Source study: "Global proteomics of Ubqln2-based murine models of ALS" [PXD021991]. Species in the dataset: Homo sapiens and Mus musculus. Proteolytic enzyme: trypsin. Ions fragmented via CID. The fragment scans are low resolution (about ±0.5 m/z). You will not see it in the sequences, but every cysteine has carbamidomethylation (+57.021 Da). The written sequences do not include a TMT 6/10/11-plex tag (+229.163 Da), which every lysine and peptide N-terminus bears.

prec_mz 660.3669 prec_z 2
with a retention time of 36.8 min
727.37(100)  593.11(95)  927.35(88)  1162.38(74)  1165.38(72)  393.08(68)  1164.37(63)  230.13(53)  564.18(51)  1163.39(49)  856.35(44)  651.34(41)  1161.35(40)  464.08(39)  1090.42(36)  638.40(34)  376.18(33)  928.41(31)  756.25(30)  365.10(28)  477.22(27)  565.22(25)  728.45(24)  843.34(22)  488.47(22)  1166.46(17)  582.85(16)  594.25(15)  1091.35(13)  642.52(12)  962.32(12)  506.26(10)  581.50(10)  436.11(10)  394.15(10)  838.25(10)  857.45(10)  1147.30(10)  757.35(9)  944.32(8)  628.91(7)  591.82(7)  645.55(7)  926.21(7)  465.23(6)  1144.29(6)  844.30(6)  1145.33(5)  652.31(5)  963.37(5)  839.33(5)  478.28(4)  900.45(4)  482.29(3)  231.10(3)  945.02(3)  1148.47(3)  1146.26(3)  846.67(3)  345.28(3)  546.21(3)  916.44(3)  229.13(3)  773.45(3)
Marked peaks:
ion	m/z
y1	376.18
y2	477.22
y3	564.18
y4	727.37
y5	856.35
y6	927.35
b1	393.08
b2	464.08
b3	593.11
b4	756.25
b5	843.34
b6	944.32
y3-H2O	546.21
y5-H2O	838.25
b6-H2O	926.21
a1	365.10
a2	436.11
a6	916.44
parent-H2O(2+)	651.34
b1 13C	394.15
b2 13C	465.23
y2 13C	478.28
b3 13C	594.25
y4 13C	728.45
b4 13C	757.35
b5 13C	844.30
y5 13C	857.45
y6 13C	928.41
Top hit: YAEYSTK, near certain
Calculated mass: 1318.7175 Da | Precursor mass error: +1.4 ppm | Share of listed intensity explained: 56% | Backbone bonds with an ion: 6 of 6 | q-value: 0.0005 | Stretches of unproven order: none